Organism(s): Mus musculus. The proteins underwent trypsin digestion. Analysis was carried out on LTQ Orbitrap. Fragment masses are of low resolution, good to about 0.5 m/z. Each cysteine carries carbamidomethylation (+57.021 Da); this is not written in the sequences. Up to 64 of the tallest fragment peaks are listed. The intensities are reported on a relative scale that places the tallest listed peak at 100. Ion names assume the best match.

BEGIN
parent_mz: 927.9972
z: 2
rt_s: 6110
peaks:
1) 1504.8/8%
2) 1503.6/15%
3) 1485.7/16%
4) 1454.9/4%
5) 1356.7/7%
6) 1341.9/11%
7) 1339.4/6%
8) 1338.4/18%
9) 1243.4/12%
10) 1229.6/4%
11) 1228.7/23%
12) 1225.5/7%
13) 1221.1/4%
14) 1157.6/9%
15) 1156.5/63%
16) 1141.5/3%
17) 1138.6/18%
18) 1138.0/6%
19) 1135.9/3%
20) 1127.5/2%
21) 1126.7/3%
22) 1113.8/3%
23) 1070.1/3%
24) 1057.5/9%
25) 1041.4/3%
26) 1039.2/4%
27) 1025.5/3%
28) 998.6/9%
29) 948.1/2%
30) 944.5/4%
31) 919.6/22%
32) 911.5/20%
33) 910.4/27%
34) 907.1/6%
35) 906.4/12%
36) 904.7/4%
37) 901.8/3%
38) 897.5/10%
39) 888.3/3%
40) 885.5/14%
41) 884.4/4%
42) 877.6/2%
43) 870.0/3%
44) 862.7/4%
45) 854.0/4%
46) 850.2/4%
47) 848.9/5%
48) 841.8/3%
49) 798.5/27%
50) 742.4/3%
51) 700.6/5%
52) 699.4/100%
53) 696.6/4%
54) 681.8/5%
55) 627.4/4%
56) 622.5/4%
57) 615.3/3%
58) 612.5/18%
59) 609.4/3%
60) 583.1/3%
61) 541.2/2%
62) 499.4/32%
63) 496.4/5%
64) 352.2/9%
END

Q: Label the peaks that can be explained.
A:
352.2 → y3
499.4 → y4
612.5 → y5
699.4 → y6
798.5 → y7
998.6 → y9
1113.8 → y10
1228.7 → y11
1341.9 → y12
1454.9 → y13
627.4 → b6
742.4 → b7
944.5 → b9
1057.5 → b10
1156.5 → b11
1356.7 → b13
1503.6 → b14
496.4 → b5-H2O
609.4 → b6-H2O
1138.6 → b11-H2O
1485.7 → b14-H2O
1157.6 → b11+i
1229.6 → y11+i
1504.8 → b14+i

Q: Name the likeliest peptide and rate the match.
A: ATDLLLDDSLVSLFGNR(+6) (0.99)